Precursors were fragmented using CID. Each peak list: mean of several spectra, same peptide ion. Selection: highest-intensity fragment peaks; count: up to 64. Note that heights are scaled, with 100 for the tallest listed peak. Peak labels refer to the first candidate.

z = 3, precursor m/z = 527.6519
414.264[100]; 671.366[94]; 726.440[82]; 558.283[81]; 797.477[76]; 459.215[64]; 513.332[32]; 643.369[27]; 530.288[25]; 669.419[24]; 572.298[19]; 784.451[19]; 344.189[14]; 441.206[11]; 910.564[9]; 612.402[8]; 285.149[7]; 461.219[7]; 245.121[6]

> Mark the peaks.
414.264 = y4; 513.332 = y5; 612.402 = y6; 669.419 = y7; 726.440 = y8; 797.477 = y9; 910.564 = y10; 245.121 = b2; 344.189 = b3; 459.215 = b4; 558.283 = b5; 671.366 = b6; 784.451 = b7; 441.206 = b4-H2O; 530.288 = a5; 643.369 = a6; 285.149 = AGGV internal

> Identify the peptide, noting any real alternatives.
  PFVDVLIAGGVVPGIK, 0.99

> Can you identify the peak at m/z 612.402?
The ion y6 gives the peak at m/z 612.402; it corresponds to the last 6 residues (VVPGIK), charge 1+.

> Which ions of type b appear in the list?
b2, b3, b4, b5, b6 and b7.

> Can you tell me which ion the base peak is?
Peak at m/z 414.264, assigned y4: the last 4 residues (PGIK), charge 1+.